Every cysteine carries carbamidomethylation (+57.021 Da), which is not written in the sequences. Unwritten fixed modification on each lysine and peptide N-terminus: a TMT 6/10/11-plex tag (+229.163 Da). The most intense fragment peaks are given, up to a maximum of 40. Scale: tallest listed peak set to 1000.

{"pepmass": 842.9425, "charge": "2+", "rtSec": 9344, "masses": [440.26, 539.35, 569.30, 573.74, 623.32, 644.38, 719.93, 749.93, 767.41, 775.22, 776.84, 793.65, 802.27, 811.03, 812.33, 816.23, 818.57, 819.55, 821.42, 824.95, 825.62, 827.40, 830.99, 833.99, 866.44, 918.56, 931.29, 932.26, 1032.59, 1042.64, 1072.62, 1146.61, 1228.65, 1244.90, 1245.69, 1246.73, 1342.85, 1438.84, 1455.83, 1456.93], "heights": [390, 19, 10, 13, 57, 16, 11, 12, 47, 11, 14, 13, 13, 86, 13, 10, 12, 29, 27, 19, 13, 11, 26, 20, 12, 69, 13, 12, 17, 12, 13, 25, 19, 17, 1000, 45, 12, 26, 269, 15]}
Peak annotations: 1245.69 b9 | 440.26 y4 | 1455.83 b11 | 918.56 b6 | 767.41 y7 | 1246.73 b9 isotope | 819.55 b5 | 1438.84 b11-17 | 1146.61 b8 | 539.35 y5 | 1032.59 b7 | 1456.93 b11 isotope
Best candidate: MEDTLVNNVPLPN
P(correct): 99%
Also possible: none found
Elemental formula: C70[13C]4H122N17[15N]O24S; Theoretical neutral mass: 1683.8705 Da; Organism: Homo sapiens; Precursor neutral mass: 1683.870 Da

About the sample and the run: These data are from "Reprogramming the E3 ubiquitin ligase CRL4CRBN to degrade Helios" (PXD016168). The specimen is from Homo sapiens. Experimental condition: run type: fraction series; strain: Jurkat; material: cells; health: T-cell acute lymphoblastic leukemia cell line; time: 4 hours; tmt channels: vehicle (DMSO) x3, ALV1 1 µM, ALV2 1 µM; fraction: 23. The peptides come from proteins digested with trypsin. The spectra come from Orbitrap Fusion Lumos, and fragmentation was by CID. Fragments were measured at unit resolution, so match them within 0.5 m/z.